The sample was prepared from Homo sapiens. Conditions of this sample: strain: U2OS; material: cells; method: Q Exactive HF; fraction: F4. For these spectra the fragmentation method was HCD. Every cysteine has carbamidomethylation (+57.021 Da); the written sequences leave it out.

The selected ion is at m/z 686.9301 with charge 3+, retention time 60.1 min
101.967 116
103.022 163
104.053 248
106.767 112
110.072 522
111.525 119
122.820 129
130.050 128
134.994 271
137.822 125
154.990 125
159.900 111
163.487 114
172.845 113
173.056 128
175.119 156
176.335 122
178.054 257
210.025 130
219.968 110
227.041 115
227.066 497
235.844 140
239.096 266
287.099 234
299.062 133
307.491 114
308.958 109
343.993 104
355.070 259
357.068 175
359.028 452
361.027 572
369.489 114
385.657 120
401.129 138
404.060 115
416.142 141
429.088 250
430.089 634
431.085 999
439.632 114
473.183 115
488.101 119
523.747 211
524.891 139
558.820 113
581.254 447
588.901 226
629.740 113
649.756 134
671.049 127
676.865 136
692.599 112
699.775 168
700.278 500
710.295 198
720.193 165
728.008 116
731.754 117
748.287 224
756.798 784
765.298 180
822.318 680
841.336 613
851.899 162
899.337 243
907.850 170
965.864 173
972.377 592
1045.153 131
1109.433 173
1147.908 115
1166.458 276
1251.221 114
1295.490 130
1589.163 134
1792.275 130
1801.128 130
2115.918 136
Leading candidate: (+43.01)-SNGNMNTMGHMMEMMGSR
Posterior probability: 0.99
Lower-ranked matches: nothing close
Chemical formula: C76H127N27O28S6; Theoretical neutral mass: 2057.7668 Da; Intensity explained: 30%; Precursor neutral mass: 2057.768 Da
Matched peaks:
756.80 y13^2+
822.32 y14^2+
841.34 y7
972.38 y8
110.07 immonium H
581.25 y5
1166.46 y10
104.05 immonium M
748.29 y13-NH3^2+
710.30 y6
1109.43 y9
907.85 y16^2+
699.78 y12^2+
175.12 y1